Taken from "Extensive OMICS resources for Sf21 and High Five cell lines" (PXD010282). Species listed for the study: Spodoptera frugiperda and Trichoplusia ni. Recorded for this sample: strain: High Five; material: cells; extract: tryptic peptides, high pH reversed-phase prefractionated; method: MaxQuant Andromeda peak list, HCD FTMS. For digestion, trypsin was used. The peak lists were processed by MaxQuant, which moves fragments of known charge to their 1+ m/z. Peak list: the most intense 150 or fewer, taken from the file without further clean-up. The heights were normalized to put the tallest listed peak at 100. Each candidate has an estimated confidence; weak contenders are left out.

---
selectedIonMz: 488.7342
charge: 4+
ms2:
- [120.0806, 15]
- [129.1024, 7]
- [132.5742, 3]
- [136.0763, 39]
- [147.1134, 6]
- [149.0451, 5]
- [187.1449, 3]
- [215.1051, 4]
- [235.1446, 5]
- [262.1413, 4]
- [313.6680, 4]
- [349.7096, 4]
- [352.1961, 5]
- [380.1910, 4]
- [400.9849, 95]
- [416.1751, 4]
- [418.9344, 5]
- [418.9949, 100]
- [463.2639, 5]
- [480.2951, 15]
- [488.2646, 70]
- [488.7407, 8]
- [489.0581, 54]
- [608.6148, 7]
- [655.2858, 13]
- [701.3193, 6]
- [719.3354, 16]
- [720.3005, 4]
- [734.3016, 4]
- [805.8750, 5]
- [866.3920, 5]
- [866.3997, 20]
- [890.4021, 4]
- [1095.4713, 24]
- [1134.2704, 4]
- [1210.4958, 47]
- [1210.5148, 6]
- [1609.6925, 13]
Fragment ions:
m/z 147.1134: y1+ +K
m/z 262.1413: y2+ +D
m/z 719.3354: y6+
m/z 866.3997: y7+ +F
m/z 1095.4713: y10+ +GGD
m/z 1210.4958: y11+ +D
m/z 655.2858: y12++ +V
m/z 1609.6925: y14+ +HY
m/z 608.6148: y16+++ +TI
m/z 480.2951: b4+
m/z 129.1024: y1-H2O+
m/z 701.3193: y6-H2O+
m/z 463.2639: b4-NH3+
m/z 313.6680: b5-NH3++
m/z 215.1051: int(VD)
m/z 352.1961: int(TIH)
m/z 120.0806: imm. F
m/z 136.0763: imm. Y
Candidates:
1) KTIHYVDGGDFGN(+0.98)REDK (confidence 95%)
PTMs: deamidation on N13; Error: +0.3 ppm; Share of listed intensity explained: 39%; Bond coverage: 10 of 16; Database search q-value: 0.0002; Order not fixed by the main ion series: T2-I3, G8-D10, G12-E15